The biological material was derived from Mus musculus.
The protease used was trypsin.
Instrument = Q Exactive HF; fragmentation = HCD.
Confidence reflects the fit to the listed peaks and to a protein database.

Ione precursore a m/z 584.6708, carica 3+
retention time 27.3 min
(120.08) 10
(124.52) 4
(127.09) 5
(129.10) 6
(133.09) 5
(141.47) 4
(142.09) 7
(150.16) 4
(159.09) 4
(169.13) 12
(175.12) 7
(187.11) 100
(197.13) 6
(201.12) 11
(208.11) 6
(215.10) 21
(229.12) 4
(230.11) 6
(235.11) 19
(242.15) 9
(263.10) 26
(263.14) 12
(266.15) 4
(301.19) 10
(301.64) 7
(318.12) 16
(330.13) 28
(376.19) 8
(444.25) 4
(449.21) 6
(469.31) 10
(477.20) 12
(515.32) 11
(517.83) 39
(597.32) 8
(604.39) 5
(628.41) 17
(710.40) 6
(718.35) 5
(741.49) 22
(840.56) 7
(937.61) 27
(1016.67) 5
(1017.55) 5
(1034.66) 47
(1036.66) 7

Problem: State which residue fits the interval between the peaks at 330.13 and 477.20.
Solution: Peak-to-peak difference 147.07; matches phenylalanine (F), residue mass 147.07.

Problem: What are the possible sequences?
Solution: DVDFIQPPVLLTLGPK
Reliability: 99%

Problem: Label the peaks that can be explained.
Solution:
  301.19 y3
  515.32 y5
  628.41 y6
  741.49 y7
  840.56 y8
  937.61 y9
  469.31 y9²⁺
  1034.66 y10
  517.83 y10²⁺
  215.10 b2
  330.13 b3
  477.20 b4
  718.35 b6
  129.10 y1-H2O
  187.11 a2
  449.21 a4
  169.13 internal PV-CO
  197.13 internal PV
  235.11 internal DF-CO
  242.15 internal IQ
  263.10 internal DF
  376.19 internal DFI
  120.08 immonium F

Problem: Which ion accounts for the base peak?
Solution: The ion observed at m/z 187.11 is a2. It represents the first 2 residues (DV), charge 1+, minus CO.

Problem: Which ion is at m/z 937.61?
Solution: What appears at m/z 937.61 is y9, namely the last 9 residues (PVLLTLGPK), charge 1+.

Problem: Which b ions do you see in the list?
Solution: b2, b3, b4 and b6.